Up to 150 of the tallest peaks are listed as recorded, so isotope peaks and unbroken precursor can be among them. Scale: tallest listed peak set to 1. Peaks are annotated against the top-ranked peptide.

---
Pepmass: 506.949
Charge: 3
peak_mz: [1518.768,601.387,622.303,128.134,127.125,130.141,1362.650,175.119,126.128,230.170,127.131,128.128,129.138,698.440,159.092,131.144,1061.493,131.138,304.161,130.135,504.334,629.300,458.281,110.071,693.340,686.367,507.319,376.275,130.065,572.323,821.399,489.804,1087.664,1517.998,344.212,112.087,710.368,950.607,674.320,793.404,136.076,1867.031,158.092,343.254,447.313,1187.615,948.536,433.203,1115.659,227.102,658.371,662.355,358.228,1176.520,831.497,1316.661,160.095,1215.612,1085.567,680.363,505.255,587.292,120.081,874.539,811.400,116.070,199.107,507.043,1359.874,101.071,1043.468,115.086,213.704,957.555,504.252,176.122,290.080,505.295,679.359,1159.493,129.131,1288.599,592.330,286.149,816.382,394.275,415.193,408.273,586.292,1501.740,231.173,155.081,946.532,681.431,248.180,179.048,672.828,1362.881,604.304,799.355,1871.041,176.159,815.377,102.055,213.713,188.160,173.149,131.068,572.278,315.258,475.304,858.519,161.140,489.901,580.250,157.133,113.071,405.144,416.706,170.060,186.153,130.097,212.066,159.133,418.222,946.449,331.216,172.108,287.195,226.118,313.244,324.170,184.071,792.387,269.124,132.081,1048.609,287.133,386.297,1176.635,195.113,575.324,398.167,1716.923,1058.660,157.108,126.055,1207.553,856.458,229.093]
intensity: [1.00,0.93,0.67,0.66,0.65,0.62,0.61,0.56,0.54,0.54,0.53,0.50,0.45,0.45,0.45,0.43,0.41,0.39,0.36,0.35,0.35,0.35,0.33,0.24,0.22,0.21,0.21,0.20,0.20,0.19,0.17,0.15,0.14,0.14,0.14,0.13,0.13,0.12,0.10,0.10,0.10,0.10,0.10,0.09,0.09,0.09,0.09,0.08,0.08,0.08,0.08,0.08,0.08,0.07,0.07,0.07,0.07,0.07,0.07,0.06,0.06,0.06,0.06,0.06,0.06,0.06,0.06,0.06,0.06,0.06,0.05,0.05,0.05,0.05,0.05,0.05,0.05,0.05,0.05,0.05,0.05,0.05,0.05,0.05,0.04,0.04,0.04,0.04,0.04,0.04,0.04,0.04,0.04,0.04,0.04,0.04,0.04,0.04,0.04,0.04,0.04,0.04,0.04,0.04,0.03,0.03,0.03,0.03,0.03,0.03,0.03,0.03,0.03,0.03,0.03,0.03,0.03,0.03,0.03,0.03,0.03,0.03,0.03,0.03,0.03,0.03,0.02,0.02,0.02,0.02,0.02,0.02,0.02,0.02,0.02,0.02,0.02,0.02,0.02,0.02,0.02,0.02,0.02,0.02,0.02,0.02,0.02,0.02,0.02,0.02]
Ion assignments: 101.071 (immonium Q), 126.128 (reporter ion), 127.125 (reporter ion), 127.131 (reporter ion), 128.128 (reporter ion), 128.134 (reporter ion), 129.131 (reporter ion), 129.138 (reporter ion), 130.135 (reporter ion), 130.141 (reporter ion), 131.138 (reporter ion), 131.144 (reporter ion), 136.076 (immonium Y), 226.118 (int(PGA)), 230.170 (tag ion), 231.173 (tag ion M+1), 344.212 (b1+), 376.275 (y1+), 447.313 (y2+), 504.334 (y3+), 601.387 (y4+), 622.303 (b3+), 693.340 (b4+), 698.440 (y5+), 793.404 (a5+), 821.399 (b5+)
Best hit: (+229.16)-NYDAQPPGAK(+229.16) [99%]
Modifications: a TMT 6/10/11-plex tag on the N-terminus and a TMT 6/10/11-plex tag on K10 | Chemical formula: C62[13C]8H109N15[15N]2O20 | Monoisotopic mass: 1517.8244 Da | Bonds covered: 8 of 9 | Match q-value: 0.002 | Source protein: SAM and SH3 domain-containing protein 1 (SASH1, O94885) | Protein positions: 931-940 | Residues whose order the peaks leave open: Y2-D3

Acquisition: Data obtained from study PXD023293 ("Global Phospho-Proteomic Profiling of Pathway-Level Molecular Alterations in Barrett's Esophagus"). Material from Homo sapiens was analysed. Conditions of this sample: material: esophageal biopsy; multiplexed: Barrett's esophagus, paired adjacent normal and non-Barrett's control biopsies. Digestion of the proteins employed trypsin. The spectra were recorded on Q Exactive HF-X. Peaks come from MaxQuant's processed lists, in which most multiply charged fragments are given as 1+.